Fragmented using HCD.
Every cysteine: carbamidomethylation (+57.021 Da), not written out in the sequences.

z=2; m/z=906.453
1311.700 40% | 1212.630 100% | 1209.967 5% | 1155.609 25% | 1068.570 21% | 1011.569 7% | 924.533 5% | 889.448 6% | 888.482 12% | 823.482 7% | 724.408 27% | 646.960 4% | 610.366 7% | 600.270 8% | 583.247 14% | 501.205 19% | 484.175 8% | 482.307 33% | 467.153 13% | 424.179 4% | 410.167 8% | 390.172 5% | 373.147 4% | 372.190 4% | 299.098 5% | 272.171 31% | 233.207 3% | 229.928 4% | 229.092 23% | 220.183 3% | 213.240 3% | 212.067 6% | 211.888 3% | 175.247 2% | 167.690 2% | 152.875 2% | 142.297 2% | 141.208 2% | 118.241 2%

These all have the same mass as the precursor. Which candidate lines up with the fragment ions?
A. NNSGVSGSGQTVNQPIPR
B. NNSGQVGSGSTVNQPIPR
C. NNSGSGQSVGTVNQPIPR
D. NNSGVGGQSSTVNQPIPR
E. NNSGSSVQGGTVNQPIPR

Choice B, NNSGQVGSGSTVNQPIPR.

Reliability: 99%
Peak identities: 212.07: b2-17, 229.09: b2, 272.17: y2, 299.10: b3-17, 373.15: b4, 482.31: y4, 484.18: b5-17, 501.21: b5, 583.25: b6-17, 600.27: b6, 610.37: y5, 724.41: y6, 823.48: y7, 924.53: y8, 1011.57: y9, 1068.57: y10, 1155.61: y11, 1212.63: y12, 1311.70: y13